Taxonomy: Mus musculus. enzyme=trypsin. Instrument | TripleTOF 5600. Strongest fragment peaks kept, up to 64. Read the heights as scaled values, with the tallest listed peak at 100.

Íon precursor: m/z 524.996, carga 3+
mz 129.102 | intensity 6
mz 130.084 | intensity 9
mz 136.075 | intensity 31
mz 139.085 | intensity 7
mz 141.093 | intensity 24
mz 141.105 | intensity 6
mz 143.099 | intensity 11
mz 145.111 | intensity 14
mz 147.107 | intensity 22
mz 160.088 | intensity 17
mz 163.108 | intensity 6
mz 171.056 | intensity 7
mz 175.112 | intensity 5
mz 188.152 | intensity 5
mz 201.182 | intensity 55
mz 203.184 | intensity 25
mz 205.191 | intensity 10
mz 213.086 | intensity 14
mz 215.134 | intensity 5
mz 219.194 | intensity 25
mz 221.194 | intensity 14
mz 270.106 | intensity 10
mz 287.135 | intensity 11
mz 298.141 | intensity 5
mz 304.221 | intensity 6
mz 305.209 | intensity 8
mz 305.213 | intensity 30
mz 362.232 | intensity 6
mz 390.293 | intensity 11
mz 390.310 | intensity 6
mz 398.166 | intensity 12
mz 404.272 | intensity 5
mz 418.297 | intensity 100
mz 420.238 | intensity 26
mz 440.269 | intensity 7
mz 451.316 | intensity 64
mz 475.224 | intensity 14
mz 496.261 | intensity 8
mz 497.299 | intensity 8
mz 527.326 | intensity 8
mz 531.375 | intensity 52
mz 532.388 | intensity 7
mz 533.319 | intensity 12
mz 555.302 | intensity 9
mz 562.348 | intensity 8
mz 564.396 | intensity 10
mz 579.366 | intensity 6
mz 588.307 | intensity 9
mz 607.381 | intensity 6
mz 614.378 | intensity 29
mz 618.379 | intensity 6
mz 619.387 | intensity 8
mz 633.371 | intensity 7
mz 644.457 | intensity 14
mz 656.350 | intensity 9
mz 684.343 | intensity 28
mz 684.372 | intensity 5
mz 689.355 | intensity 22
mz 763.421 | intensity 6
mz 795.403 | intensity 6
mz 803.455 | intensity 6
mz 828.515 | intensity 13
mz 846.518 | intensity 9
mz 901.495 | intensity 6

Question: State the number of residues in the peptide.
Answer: It has 8 residues.

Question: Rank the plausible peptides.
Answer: [iTRAQ8plex]-ILIDSIYK[iTRAQ8plex]
ID confidence: secure, 99%

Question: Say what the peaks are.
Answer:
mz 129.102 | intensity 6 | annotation n/a
mz 130.084 | intensity 9 | annotation n/a
mz 136.075 | intensity 31 | annotation immonium Y
mz 139.085 | intensity 7 | annotation n/a
mz 141.093 | intensity 24 | annotation n/a
mz 141.105 | intensity 6 | annotation n/a
mz 143.099 | intensity 11 | annotation n/a
mz 145.111 | intensity 14 | annotation n/a
mz 147.107 | intensity 22 | annotation n/a
mz 160.088 | intensity 17 | annotation n/a
mz 163.108 | intensity 6 | annotation n/a
mz 171.056 | intensity 7 | annotation n/a
mz 175.112 | intensity 5 | annotation n/a
mz 188.152 | intensity 5 | annotation n/a
mz 201.182 | intensity 55 | annotation n/a
mz 203.184 | intensity 25 | annotation n/a
mz 205.191 | intensity 10 | annotation n/a
mz 213.086 | intensity 14 | annotation n/a
mz 215.134 | intensity 5 | annotation n/a
mz 219.194 | intensity 25 | annotation n/a
mz 221.194 | intensity 14 | annotation n/a
mz 270.106 | intensity 10 | annotation n/a
mz 287.135 | intensity 11 | annotation n/a
mz 298.141 | intensity 5 | annotation n/a
mz 304.221 | intensity 6 | annotation n/a
mz 305.209 | intensity 8 | annotation n/a
mz 305.213 | intensity 30 | annotation intact tag
mz 362.232 | intensity 6 | annotation n/a
mz 390.293 | intensity 11 | annotation a1
mz 390.310 | intensity 6 | annotation n/a
mz 398.166 | intensity 12 | annotation n/a
mz 404.272 | intensity 5 | annotation n/a
mz 418.297 | intensity 100 | annotation b1
mz 420.238 | intensity 26 | annotation n/a
mz 440.269 | intensity 7 | annotation n/a
mz 451.316 | intensity 64 | annotation y1
mz 475.224 | intensity 14 | annotation n/a
mz 496.261 | intensity 8 | annotation n/a
mz 497.299 | intensity 8 | annotation n/a
mz 527.326 | intensity 8 | annotation n/a
mz 531.375 | intensity 52 | annotation b2
mz 532.388 | intensity 7 | annotation n/a
mz 533.319 | intensity 12 | annotation n/a
mz 555.302 | intensity 9 | annotation n/a
mz 562.348 | intensity 8 | annotation n/a
mz 564.396 | intensity 10 | annotation n/a
mz 579.366 | intensity 6 | annotation n/a
mz 588.307 | intensity 9 | annotation n/a
mz 607.381 | intensity 6 | annotation n/a
mz 614.378 | intensity 29 | annotation y2
mz 618.379 | intensity 6 | annotation n/a
mz 619.387 | intensity 8 | annotation n/a
mz 633.371 | intensity 7 | annotation n/a
mz 644.457 | intensity 14 | annotation b3
mz 656.350 | intensity 9 | annotation n/a
mz 684.343 | intensity 28 | annotation n/a
mz 684.372 | intensity 5 | annotation n/a
mz 689.355 | intensity 22 | annotation n/a
mz 763.421 | intensity 6 | annotation n/a
mz 795.403 | intensity 6 | annotation n/a
mz 803.455 | intensity 6 | annotation n/a
mz 828.515 | intensity 13 | annotation b5-H2O
mz 846.518 | intensity 9 | annotation b5
mz 901.495 | intensity 6 | annotation n/a

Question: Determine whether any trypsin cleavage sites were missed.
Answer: The peptide contains none.

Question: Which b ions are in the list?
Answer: b1, b2, b3 and b5.

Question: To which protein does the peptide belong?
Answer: 1-phosphatidylinositol 4,5-bisphosphate phosphodiesterase eta-1 (Plch1, Q4KWH5), residues 64 to 71.

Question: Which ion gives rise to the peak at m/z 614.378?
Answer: At m/z 614.378 the ion is y2, which denotes the last 2 residues (YK), charge 1+.